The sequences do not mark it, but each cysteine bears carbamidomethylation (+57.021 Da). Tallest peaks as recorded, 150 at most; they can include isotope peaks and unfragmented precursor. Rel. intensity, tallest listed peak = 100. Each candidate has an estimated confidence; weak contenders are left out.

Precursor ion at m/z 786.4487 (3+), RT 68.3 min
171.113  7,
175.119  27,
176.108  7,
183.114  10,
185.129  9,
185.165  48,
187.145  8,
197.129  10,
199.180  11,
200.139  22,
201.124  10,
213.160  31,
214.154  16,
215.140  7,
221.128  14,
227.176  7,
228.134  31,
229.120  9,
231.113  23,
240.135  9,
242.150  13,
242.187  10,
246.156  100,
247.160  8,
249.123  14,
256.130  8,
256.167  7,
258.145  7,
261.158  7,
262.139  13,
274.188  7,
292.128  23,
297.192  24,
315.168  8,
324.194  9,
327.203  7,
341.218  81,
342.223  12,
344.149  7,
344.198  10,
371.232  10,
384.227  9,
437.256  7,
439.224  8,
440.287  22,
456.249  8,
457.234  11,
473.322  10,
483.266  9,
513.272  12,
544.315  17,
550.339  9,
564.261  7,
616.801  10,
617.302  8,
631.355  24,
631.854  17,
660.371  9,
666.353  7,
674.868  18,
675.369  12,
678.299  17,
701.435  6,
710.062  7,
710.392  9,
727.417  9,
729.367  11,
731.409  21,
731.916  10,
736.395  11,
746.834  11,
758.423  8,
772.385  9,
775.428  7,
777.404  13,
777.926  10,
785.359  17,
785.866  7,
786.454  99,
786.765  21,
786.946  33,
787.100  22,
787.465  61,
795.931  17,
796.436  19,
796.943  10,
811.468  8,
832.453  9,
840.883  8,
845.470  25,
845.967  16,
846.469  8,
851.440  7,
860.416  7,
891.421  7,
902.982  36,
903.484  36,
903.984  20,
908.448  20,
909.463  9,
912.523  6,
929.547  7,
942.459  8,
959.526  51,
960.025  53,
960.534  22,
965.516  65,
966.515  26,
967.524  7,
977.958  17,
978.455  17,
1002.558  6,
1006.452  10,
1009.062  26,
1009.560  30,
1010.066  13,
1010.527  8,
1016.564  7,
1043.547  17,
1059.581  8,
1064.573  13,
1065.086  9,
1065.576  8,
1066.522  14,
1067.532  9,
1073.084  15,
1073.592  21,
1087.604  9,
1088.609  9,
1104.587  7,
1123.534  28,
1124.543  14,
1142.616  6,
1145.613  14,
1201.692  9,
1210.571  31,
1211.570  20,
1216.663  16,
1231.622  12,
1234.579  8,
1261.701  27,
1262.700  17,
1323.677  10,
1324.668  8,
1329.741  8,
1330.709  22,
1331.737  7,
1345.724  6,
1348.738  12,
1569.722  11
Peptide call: LVQVLDVELSPAKPHASLVDAR
Certainty: 0.90
Elemental formula: C105H177N29O32 | Intensity explained: 50% | Cleavages seen: 13 of 21 | Protein: Transcriptional regulator, AraC family (MXAN_0631, Q1DEM4) | Location: 4-25 | Organism: Myxococcus xanthus | Neutral mass: 2356.324 Da
Identified fragments: 175.119 is y1, 183.114 is int(LS-H2O), 185.165 is a2, 200.139 is int(AK), 201.124 is int(LS), 213.160 is b2, 228.134 is int(VQ), 229.120 is int(LD), 246.156 is y2, 247.160 is y2 isotope, 256.130 is int(SPA), 297.192 is int(PAK), 324.194 is b3-NH3, 327.203 is int(VQV), 341.218 is b3, 342.223 is b3 isotope, 371.232 is int(ASLV), 384.227 is int(SPAK), 440.287 is b4, 456.249 is int(QVLD), 483.266 is y9²⁺, 631.355 is y12²⁺, 631.854 is y12²⁺ isotope, 660.371 is y6, 666.353 is y13-NH3²⁺, 674.868 is y13²⁺, 675.369 is y13²⁺ isotope, 731.409 is y7, 795.931 is y15²⁺, 796.436 is y15²⁺ isotope, 796.943 is y15²⁺ 2nd isotope, 845.470 is y16²⁺, 845.967 is y16²⁺ isotope, 846.469 is y16²⁺ 2nd isotope, 851.440 is y8-NH3, 902.982 is y17²⁺, 903.484 is y17²⁺ isotope, 903.984 is y17²⁺ 2nd isotope, 959.526 is y18²⁺, 960.025 is y18²⁺ isotope, 960.534 is y18²⁺ 2nd isotope, 965.516 is y9, 966.515 is y9 isotope, 967.524 is y9 2nd isotope, 1009.062 is y19²⁺, 1009.560 is y19²⁺ isotope, 1010.066 is y19²⁺ 2nd isotope, 1064.573 is y20-NH3²⁺, 1073.084 is y20²⁺, 1073.592 is y20²⁺ isotope, 1261.701 is y12, 1262.700 is y12 isotope, 1330.709 is y13-H2O, 1348.738 is y13

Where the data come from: Organism of origin: Myxococcus xanthus DK 1622. Sample conditions: strain: DK1622 derivative. Digested with trypsin. Instrument of acquisition: Q Exactive.